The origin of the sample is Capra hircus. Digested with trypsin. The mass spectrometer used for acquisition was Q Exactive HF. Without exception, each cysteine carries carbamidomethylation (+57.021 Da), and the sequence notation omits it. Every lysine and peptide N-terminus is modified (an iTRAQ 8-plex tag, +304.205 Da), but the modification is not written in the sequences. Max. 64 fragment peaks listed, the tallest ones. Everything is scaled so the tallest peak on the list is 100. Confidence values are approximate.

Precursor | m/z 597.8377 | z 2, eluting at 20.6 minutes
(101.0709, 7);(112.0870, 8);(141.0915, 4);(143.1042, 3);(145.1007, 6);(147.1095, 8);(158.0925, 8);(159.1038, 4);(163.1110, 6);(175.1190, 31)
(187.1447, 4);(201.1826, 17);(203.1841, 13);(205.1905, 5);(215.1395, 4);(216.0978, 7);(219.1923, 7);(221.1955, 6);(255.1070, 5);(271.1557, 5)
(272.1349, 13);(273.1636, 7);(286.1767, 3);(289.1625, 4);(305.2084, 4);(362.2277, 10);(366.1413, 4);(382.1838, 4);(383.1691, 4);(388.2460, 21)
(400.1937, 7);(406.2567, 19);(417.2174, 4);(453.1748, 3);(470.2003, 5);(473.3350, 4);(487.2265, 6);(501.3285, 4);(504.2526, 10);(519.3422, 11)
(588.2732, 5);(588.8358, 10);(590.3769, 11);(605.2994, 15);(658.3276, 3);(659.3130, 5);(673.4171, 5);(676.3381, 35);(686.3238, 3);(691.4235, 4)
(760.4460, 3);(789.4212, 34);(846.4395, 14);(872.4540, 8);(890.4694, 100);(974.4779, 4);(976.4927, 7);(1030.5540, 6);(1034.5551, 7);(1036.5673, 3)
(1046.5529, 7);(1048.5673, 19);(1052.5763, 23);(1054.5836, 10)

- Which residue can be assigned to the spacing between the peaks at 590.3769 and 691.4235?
  The spacing comes out at 101.0466. That corresponds to threonine (T), residue mass 101.0477.

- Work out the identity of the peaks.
    175.1190 y(1) +R
  289.1625 y(2) +N
  417.2174 y(3) +Q
  504.2526 y(4) +S
  605.2994 y(5) +T
  676.3381 y(6) +A
  789.4212 y(7) +I
  406.2567 b(1) +T
  519.3422 b(2) +I
  590.3769 b(3) +A
  691.4235 b(4) +T
  158.0925 y(1)-NH3
  272.1349 y(2)-NH3
  400.1937 y(3)-NH3
  487.2265 y(4)-NH3
  588.2732 y(5)-NH3
  658.3276 y(6)-H2O
  659.3130 y(6)-NH3
  501.3285 b(2)-H2O
  673.4171 b(4)-H2O
  760.4460 b(5)-H2O
  588.8358 parent-H2O^2
  286.1767 internal IAT
  101.0709 imm(Q)
  112.0870 imm(R-NH3)

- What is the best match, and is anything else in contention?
  TIATSQNR
Chance of being right: 0.99